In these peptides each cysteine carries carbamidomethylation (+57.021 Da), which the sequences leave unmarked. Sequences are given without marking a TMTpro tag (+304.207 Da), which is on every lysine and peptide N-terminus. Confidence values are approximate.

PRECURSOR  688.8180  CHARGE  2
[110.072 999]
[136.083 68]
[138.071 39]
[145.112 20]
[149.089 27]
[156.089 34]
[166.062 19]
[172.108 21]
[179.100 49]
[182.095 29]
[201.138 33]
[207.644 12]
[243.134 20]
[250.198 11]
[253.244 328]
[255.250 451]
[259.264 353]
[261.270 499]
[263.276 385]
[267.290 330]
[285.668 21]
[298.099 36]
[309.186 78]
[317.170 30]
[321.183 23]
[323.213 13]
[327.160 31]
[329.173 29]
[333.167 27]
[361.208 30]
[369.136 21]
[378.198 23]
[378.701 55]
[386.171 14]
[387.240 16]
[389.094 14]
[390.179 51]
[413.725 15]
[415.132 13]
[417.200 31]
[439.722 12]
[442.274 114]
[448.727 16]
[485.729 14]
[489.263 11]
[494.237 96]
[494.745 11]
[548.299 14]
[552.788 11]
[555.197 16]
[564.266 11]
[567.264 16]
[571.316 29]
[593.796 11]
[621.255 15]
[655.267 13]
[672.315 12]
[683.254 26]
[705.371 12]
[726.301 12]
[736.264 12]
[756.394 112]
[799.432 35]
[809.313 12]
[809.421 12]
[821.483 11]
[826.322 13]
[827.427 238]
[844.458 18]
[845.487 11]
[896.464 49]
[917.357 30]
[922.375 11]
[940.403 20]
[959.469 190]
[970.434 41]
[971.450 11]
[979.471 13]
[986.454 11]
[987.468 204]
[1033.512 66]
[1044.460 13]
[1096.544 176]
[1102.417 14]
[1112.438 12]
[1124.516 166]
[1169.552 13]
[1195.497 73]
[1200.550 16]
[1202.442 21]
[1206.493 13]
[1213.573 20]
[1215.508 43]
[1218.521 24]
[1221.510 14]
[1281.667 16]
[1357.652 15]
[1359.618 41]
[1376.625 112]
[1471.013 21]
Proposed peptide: HQADACHAY
Confidence in the match: 98%
Competing matches: none
Formula: C52[13C]7H86N16[15N]2O18S
Mass error: -3.6 ppm
Intensity explained: 37%
Cleavages seen: 6 of 8
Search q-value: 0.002
Assignments: Imm-H at 110.072; int(ACH) at 369.136; b4++ at 378.701; y3 at 390.179; b1 at 442.274; b6-NH3++ at 485.729; b6++ at 494.237; y5 at 621.255; y6 at 736.264; b4 at 756.394; b5-H2O at 809.421; b5 at 827.427; y8-H2O at 917.357; a6 at 959.469; b6-NH3 at 970.434; b6 at 987.468; b7 at 1124.516; parent at 1376.625

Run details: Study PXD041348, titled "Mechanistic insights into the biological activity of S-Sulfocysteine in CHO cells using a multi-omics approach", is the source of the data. The sample was sourced from Cricetulus griseus. The sample: run type: fraction series; strain: CHO-K1 GS; material: cells; extract: tryptic peptides, high pH reversed-phase fraction; fraction: fraction 3. Enzyme: trypsin. The experiment used timsTOF Pro as its mass spectrometer.